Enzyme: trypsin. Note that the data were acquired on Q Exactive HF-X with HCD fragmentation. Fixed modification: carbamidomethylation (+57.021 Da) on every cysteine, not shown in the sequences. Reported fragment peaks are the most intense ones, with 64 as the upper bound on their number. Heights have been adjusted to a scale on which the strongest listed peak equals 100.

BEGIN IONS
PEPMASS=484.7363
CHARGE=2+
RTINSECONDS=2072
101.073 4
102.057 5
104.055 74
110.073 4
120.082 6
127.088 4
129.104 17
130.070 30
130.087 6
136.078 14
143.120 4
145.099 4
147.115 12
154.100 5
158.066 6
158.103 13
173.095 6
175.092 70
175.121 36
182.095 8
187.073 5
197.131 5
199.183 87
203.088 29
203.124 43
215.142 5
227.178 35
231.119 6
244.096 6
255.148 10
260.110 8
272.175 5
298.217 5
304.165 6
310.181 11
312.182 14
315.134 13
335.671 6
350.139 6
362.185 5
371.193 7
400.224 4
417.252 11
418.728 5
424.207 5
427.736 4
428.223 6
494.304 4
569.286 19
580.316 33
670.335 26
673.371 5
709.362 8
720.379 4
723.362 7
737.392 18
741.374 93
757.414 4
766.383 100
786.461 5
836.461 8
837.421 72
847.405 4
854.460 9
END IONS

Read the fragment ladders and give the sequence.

A precursor at m/z 484.7363 with charge 2+ means a neutral mass of 967.458 Da.

Start at 19.018 (water plus a proton) and follow the y series from the C-terminus:
y1 175.121: +156.103 = R
y2 304.165: +129.044 = E
y3 417.252: +113.087 = L/I
y4 580.316: +163.064 = Y
y5 709.362: +129.046 = E
y6 766.383: +57.021 = G
y7 837.421: +71.038 = A
Step from the last y ion to MH+: 131.04 = M

b-ion series, N-terminus onward, starting at 1.007 (a proton):
b2 203.088: +202.081 = a gap consistent with A + M, or T + T
b3 260.110: +57.022 = G

We match the spectrum to MAGEYLER, calculated mass 967.443 Da. Caveat: nothing in these steps tells L from I.

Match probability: 99%
Assignments: 766.383: y6, 104.055: Imm-M, 837.421: y7, 175.092: a2, 175.121: y1, 580.316: y4, 203.088: b2, 136.078: Imm-Y, 417.252: y3, 260.110: b3, 709.362: y5, 350.139: int. GEY, 304.165: y2, 102.057: Imm-E, 187.073: int. GE, 400.224: y3-NH3